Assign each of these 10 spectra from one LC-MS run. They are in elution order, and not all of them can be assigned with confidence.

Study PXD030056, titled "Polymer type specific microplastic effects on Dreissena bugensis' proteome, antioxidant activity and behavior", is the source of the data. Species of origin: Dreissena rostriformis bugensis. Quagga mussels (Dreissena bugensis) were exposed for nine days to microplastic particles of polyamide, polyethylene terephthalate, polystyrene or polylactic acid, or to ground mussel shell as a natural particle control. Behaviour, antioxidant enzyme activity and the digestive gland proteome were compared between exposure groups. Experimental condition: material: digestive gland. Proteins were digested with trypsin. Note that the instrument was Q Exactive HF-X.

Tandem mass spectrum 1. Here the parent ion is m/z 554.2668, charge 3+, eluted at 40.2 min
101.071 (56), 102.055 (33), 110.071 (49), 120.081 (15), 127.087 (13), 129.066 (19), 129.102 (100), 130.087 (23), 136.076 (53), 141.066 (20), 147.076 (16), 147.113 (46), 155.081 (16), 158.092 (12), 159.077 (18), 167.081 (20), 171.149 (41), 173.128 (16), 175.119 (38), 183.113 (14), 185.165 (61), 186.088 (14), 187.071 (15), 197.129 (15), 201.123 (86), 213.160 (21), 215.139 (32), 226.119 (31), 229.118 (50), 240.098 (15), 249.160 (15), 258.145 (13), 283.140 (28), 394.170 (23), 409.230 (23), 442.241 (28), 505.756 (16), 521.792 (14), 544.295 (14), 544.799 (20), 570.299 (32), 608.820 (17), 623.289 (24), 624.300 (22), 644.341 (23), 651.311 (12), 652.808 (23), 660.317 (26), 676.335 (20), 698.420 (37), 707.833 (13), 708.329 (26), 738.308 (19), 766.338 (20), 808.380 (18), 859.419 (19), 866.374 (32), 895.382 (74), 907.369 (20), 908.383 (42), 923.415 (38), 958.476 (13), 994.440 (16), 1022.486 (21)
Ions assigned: none
Candidate sequences: unidentified

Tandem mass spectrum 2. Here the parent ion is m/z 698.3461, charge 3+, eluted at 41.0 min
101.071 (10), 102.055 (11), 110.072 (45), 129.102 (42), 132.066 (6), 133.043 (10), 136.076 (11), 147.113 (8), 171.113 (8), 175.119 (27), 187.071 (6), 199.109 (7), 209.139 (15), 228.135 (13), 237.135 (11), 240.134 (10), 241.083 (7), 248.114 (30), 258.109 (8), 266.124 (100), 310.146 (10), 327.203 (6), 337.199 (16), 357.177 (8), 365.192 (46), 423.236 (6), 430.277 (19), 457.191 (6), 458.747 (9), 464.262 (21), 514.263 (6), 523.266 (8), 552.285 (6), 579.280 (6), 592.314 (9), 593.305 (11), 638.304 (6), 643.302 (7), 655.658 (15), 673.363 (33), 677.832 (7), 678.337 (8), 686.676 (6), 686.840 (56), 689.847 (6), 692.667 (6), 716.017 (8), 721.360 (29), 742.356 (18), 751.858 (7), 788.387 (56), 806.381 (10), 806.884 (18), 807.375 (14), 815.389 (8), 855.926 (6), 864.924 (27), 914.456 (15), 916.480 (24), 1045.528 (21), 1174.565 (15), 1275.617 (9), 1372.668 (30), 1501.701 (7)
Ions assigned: none
Candidate sequences: no peptide assigned

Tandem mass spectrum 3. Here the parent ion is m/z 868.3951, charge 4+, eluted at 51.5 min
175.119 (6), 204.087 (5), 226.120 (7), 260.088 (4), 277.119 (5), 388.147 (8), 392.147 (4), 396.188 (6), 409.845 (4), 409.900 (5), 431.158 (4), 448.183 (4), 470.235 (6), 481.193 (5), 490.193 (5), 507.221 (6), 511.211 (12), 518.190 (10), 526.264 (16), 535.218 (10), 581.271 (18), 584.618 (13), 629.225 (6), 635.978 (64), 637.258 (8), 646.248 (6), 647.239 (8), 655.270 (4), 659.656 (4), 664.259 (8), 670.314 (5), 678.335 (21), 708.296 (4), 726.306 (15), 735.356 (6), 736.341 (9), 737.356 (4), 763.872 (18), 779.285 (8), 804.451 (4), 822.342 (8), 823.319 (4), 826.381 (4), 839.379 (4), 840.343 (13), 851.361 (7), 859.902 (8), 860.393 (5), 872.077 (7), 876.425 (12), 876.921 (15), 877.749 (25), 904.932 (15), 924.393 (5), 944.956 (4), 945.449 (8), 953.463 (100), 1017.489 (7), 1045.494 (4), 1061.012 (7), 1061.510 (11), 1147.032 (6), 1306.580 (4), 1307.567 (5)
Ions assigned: 175.119: y1 | 1045.494: y10 | 678.335: y13^2 | 735.356: y14^2 | 763.872: y15^2 | 876.425: y17^2 | 584.618: y17^3 | 904.932: y18^2 | 953.463: y19^2 | 635.978: y19^3 | 659.656: y20^3 | 1017.489: y21^2 | 1061.012: y22^2 | 1147.032: y24^2 | 826.381: y26^3 | 877.749: y28^3 | 260.088: b3 | 655.270: b7 | 840.343: b9 | 944.956: y19-17^2 | 637.258: b7-18 | 822.342: b9-18 | 823.319: b9-17 | 226.120: internal-PQ | 396.188: internal-P(ox)GPQ | 511.211: internal-PGPSGD | 581.271: internal-P(ox)GPQGQ | 876.921: y17^2 isotope | 945.449: y19-17^2 isotope | 1061.510: y22^2 isotope
Candidate sequences:
- DGSP(ox)GPQGQPGPSGDSGAPGPQGNPGRP(ox)GVQGETGER (less likely, 35%)
- something unlisted (more likely than not, 65%)

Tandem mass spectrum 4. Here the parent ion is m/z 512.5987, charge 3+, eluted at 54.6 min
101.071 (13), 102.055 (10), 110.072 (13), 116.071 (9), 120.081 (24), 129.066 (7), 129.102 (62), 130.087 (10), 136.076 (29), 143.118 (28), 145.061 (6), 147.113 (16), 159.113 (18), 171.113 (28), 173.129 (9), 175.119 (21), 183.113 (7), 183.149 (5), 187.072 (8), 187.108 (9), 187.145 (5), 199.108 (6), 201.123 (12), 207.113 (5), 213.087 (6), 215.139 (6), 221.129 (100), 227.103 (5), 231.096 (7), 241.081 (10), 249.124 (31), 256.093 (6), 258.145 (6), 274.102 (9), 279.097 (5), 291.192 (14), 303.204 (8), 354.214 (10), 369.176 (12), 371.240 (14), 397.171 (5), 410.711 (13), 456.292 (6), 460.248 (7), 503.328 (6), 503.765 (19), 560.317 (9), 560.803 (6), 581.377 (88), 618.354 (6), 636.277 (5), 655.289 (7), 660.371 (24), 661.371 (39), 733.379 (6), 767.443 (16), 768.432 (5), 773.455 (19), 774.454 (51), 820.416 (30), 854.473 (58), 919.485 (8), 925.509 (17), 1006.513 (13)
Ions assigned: 175.119: y1 | 503.328: y4 | 618.354: y5 | 733.379: y6 | 820.416: y7 | 410.711: y7^2 | 919.485: y8 | 460.248: y8^2 | 1006.513: y9 | 503.765: y9^2 | 241.081: b2-18 | 397.171: b4-18 | 102.055: a1 | 231.096: a2
Candidate sequences:
- EEGVISVSDDKTVR picked at isotope +2 (almost certain, 99%)
Share of listed intensity explained: 15%
Protein match: WD repeat and FYVE domain-containing protein 2 (DPMN_135796, A0A9D4JC19)

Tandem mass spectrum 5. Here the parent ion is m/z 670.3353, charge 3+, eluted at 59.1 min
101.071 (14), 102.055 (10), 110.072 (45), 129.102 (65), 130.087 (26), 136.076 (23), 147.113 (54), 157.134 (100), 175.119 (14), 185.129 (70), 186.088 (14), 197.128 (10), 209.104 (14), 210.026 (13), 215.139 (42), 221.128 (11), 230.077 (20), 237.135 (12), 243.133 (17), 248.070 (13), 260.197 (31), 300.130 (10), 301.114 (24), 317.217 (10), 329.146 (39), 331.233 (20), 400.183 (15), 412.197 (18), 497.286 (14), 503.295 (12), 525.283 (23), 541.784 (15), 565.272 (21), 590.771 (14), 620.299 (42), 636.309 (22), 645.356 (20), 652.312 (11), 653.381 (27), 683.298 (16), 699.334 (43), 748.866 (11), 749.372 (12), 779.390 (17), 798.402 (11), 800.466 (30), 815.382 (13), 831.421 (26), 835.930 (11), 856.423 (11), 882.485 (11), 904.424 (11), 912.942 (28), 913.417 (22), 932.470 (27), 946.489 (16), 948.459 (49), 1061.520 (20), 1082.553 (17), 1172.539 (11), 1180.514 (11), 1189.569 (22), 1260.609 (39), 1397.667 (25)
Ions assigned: 147.113: y1 | 260.197: y2 | 331.233: y3 | 645.356: y6 | 932.470: y9 | 1061.520: y10 | 1189.569: y11 | 1260.609: y12 | 1397.667: y13 | 699.334: y13^2 | 748.866: y14^2 | 798.402: y15^2 | 912.942: y17^2 | 948.459: y18^2 | 185.129: b2 | 129.102: y1-18 | 130.087: y1-17 | 1172.539: y11-17 | 904.424: y17-17^2 | 157.134: a2 | 186.088: internal-AN | 209.104: internal-HA | 230.077: internal-ND | 237.135: internal-VH | 301.114: internal-AND | 329.146: internal-NDV | 400.183: internal-ANDV | 101.071: Q immonium | 102.055: E immonium | 110.072: H immonium | 749.372: y14^2 isotope
Candidate sequences:
- IANDVVHAQESGE(me)NAEAIK (less likely, 30%)
- IANDVVHAQE(me)SGENAEAIK (less likely, 25%)
- something unlisted (about even, 45%)

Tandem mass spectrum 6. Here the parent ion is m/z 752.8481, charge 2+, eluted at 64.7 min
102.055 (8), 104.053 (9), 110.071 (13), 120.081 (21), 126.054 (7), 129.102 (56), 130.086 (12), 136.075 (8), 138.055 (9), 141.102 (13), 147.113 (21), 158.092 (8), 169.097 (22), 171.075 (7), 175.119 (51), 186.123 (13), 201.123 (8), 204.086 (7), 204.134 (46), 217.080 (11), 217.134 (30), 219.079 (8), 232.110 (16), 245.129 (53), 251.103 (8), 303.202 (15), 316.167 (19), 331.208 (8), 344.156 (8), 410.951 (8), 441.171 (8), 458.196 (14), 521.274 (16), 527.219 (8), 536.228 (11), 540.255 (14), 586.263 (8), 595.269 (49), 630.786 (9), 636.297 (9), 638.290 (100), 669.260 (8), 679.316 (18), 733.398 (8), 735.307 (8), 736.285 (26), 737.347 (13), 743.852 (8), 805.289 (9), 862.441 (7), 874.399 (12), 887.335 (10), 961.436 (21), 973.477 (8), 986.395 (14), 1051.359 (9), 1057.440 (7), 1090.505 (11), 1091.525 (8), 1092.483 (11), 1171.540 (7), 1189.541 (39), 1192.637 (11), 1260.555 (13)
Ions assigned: none
Candidate sequences: unknown

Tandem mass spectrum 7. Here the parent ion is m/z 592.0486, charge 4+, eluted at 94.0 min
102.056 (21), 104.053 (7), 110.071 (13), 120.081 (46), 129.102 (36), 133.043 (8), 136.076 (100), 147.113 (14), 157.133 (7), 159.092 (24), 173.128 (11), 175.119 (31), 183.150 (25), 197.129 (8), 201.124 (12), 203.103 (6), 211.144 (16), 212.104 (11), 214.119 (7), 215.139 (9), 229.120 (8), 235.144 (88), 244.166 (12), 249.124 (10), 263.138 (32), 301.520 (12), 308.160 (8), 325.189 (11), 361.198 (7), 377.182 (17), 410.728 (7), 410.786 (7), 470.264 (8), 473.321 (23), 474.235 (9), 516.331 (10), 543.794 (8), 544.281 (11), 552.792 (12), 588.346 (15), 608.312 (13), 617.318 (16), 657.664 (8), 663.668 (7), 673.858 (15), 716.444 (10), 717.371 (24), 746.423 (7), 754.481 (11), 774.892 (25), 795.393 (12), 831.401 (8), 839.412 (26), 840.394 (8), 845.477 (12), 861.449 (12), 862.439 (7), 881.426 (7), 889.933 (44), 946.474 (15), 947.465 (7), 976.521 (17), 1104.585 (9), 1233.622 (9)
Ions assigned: 175.119: y1 | 473.321: y4 | 588.346: y5 | 716.444: y6 | 845.477: y7 | 976.521: y8 | 1104.585: y9 | 552.792: y9^2 | 1233.622: y10 | 617.318: y10^2 | 673.858: y11^2 | 831.401: y14^2 | 663.668: y17^3 | 263.138: b2 | 377.182: b3 | 543.794: y9-18^2 | 544.281: y9-17^2 | 608.312: y10-18^2 | 235.144: a2 | 197.129: internal-LT-18 | 214.119: internal-VN | 215.139: internal-LT | 102.056: E immonium | 104.053: M immonium | 136.076: Y immonium
Candidate sequences:
- YVNP(ox)LTEDALEQMEKDGVK(me)R (about even, 55%)
- YVNPLTEDALEQM(ox)EKDGVK(me)R (less likely, 30%)
- something unlisted (less likely, 15%)
Protein match: Ferrochelatase (DPMN_119944, A0A9D4GML0)

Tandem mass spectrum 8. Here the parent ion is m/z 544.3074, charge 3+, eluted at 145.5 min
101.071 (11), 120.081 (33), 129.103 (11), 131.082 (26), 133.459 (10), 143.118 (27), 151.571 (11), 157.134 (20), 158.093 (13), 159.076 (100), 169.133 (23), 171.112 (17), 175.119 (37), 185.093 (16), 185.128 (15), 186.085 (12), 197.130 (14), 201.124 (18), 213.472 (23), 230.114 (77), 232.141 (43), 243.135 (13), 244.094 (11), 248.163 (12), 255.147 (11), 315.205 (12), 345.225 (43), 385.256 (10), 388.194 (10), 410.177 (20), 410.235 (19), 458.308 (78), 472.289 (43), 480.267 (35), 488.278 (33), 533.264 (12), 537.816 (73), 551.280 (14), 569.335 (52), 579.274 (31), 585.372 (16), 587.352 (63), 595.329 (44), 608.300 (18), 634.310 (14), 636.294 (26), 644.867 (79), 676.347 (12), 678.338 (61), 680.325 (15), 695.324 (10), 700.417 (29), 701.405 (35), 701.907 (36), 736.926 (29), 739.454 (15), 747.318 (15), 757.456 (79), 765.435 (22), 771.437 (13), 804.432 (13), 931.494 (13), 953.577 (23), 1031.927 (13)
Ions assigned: 175.119: y1 | 232.141: y2 | 345.225: y3 | 458.308: y4 | 587.352: y5 | 757.456: y7 | 953.577: y9 | 595.329: y11^2 | 644.867: y12^2 | 701.405: y13^2 | 736.926: y14^2 | 765.435: y15^2 | 159.076: b2 | 230.114: b3 | 579.274: b6 | 678.338: b7 | 931.494: b10 | 158.093: y1-17 | 569.335: y5-18 | 739.454: y7-18 | 131.082: a2 | 551.280: a6 | 143.118: internal-GL-28 | 157.134: internal-AI-28 | 169.133: internal-VP-28 | 171.112: internal-GL | 185.128: internal-AI | 197.130: internal-VP | 243.135: internal-LE | 701.907: y13^2 isotope
Candidate sequences:
- TGAIVDVPVGLELLGR and a sodium ion in place of a proton (+21.982 Da), position not fixed by the fragments (highly likely, 90%)
Protein match: ATPase F1/V1/A1 complex alpha/beta subunit N-terminal domain-containing protein (DPMN_112924, A0A9D4KHA9)

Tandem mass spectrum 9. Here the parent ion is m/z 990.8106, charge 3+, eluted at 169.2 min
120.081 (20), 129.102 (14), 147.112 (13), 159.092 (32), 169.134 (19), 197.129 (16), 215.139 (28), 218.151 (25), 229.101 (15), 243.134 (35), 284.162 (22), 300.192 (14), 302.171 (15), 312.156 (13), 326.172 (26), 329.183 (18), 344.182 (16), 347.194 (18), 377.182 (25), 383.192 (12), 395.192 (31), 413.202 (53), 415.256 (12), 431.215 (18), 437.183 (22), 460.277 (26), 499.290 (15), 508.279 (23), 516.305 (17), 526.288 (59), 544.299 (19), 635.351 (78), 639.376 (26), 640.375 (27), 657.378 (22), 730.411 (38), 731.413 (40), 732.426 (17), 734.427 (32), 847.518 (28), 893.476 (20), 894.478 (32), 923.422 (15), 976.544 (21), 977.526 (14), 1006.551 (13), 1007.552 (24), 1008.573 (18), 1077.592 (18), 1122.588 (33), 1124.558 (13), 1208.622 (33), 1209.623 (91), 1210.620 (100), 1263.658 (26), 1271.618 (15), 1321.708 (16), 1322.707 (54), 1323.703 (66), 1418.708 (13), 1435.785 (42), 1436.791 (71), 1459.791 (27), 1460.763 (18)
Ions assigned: 635.351: y5 | 734.427: y6 | 847.518: y7 | 976.544: y8 | 1077.592: y9 | 1263.658: y11 | 1459.791: y13 | 437.183: b3 | 923.422: b8 | 415.256: y7-18^2 | 159.092: W immonium
Candidate sequences:
- SYWLSTNAPMPMMPVGETEIVPYISR picked at isotope +1 (highly likely, 90%)
Share of listed intensity explained: 17%
Protein match: Collagen IV NC1 domain-containing protein (DPMN_136098, A0A9D4G366)

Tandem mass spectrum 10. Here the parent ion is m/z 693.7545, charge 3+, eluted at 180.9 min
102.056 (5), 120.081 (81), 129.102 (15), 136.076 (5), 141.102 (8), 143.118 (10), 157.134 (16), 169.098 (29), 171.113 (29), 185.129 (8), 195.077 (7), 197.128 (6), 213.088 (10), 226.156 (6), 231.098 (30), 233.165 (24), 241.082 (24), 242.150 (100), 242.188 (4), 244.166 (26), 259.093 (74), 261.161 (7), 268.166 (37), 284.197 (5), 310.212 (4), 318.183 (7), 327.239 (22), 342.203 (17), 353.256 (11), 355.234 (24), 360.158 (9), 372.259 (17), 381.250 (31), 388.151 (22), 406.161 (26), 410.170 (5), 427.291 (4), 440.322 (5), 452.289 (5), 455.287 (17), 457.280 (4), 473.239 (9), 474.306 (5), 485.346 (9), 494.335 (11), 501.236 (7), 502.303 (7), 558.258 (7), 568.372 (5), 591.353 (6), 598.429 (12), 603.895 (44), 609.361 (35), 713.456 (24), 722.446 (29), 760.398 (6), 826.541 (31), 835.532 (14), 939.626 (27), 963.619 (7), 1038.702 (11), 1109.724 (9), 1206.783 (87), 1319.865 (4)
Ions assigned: none
Candidate sequences: not identified